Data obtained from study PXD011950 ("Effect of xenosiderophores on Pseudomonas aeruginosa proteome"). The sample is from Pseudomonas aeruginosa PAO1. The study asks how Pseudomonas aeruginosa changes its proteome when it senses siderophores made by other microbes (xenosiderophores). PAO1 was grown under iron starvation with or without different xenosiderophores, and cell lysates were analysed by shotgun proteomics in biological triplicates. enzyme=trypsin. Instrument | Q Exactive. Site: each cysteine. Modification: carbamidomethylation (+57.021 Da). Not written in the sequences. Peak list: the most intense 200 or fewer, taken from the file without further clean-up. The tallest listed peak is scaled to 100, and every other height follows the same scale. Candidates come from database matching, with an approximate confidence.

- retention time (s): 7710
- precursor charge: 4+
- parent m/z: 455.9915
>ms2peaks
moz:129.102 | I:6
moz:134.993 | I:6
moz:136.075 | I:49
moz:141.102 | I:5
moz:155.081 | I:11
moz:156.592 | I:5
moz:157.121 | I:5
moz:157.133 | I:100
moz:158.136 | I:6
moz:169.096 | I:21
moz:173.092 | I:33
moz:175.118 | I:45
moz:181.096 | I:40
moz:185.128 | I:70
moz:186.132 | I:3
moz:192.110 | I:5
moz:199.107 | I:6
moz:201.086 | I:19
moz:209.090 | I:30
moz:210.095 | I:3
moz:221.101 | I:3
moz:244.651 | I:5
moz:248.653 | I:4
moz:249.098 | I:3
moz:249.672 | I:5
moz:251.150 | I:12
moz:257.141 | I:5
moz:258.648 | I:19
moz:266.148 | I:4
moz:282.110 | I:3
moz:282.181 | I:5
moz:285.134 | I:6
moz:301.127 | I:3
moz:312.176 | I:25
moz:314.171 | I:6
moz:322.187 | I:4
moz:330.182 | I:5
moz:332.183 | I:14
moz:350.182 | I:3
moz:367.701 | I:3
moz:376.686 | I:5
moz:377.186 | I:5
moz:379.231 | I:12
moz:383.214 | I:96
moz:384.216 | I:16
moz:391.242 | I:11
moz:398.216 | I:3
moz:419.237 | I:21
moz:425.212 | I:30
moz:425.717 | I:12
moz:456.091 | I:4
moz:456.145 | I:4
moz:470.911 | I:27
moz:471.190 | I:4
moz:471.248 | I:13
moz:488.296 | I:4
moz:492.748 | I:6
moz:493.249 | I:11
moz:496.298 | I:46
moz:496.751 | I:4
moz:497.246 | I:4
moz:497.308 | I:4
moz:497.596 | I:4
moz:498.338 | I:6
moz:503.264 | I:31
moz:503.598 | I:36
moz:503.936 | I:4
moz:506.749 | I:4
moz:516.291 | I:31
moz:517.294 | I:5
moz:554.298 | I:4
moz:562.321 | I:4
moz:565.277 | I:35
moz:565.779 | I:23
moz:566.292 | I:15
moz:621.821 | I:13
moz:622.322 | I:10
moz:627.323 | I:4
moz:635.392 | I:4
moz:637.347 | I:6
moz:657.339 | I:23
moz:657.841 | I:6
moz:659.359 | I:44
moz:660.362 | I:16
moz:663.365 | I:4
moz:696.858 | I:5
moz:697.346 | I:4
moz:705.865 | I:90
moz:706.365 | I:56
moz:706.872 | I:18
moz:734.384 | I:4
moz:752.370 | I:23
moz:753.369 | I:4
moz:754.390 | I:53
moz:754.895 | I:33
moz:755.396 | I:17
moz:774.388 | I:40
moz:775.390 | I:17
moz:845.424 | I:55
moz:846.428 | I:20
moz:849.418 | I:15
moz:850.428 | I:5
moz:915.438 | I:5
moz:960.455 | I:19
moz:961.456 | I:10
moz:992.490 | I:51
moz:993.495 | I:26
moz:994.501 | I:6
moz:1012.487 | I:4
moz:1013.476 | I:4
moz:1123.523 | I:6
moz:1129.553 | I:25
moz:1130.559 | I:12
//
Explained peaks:
175.118,y1 +R
312.176,y2 +H
156.592,y2²⁺
383.214,y3 +A
192.110,y3²⁺
496.298,y4 +L
248.653,y4²⁺
659.359,y5 +Y
330.182,y5²⁺
774.388,y6 +D
845.424,y7 +A
992.490,y8 +F
496.751,y8²⁺
1129.553,y9 +H
565.277,y9²⁺
621.821,y10²⁺ +L
657.339,y11²⁺ +A
705.865,y12²⁺ +P
470.911,y12³⁺
754.390,y13²⁺ +P
503.264,y13³⁺
185.128,b2 +LA
314.171,b3 +E
696.858,y12-H2O²⁺
697.346,y12-NH3²⁺
157.133,a2
141.102,internal PA-CO
169.096,internal PA
173.092,internal AE-CO
201.086,internal AE
251.150,internal LH
257.141,internal HF-CO
266.148,internal PPA
282.181,internal PAL
285.134,internal HF
322.187,internal ALH
379.231,internal PPAL
398.216,internal LHF
419.237,internal PALH
516.291,internal PPALH
637.347,internal PALHFA
136.075,Imm-Y
158.136,a2 13C
186.132,b2 13C
384.216,y3 13C
471.248,y12³⁺ 13C
503.598,y13³⁺ 13C
503.936,y13³⁺ 13C2
517.294,internal PPALH 13C
565.779,y9²⁺ 13C
622.322,y10²⁺ 13C
657.841,y11²⁺ 13C
660.362,y5 13C
706.365,y12²⁺ 13C
706.872,y12²⁺ 13C2
754.895,y13²⁺ 13C
755.396,y13²⁺ 13C2
775.390,y6 13C
846.428,y7 13C
993.495,y8 13C
994.501,y8 13C2
1130.559,y9 13C
Ranked matches:
- LAEPPALHFADYLAHR, probability 99%
Precursor mass error: -0.0 ppm; From protein: Pyochelin synthetase PchE (pchE, G3XCV2); Observed mass: 1819.937 Da